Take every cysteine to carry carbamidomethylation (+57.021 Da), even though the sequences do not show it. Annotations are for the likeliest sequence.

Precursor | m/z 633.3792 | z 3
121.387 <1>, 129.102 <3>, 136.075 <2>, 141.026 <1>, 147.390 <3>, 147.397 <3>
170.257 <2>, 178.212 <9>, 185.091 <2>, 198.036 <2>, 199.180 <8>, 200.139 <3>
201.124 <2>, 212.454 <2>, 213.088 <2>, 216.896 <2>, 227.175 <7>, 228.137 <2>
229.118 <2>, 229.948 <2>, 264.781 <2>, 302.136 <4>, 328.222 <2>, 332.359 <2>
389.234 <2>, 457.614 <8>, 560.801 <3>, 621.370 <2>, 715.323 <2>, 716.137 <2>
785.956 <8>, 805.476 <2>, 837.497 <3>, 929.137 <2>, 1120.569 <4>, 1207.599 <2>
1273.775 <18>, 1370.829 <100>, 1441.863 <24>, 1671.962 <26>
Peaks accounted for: [(1273.775, "y12"), (1370.829, "y13"), (1441.863, "y14"), (785.956, "y15 2+"), (1671.962, "y16"), (227.175, "b2"), (328.222, "b3"), (805.476, "b16-NH3 2+"), (199.180, "a2"), (185.091, "int(SP)"), (302.136, "int(TEA)")]
Likeliest peptide: LLTEAPPVSPLALRPAPR, good
Mods: none; Theoretical neutral mass: 1897.1149 Da; Mass error: +0.4 ppm; Bond coverage: 5 of 17; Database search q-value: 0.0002; Protein match: Rotatin-like (LOC113507023, A0A7E5WXV5); Measured neutral mass: 1897.116 Da; Order not shown by the fragments: P7-R18

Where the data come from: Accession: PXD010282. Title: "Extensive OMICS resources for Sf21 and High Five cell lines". The study covers Spodoptera frugiperda and Trichoplusia ni. Conditions of this sample: strain: High Five; material: cells; extract: tryptic peptides, high pH reversed-phase prefractionated; method: MaxQuant Andromeda peak list, HCD FTMS. The sample was digested using trypsin. These are deconvoluted peaks, so an ion of higher charge, the precursor included, can appear at its 1+ m/z.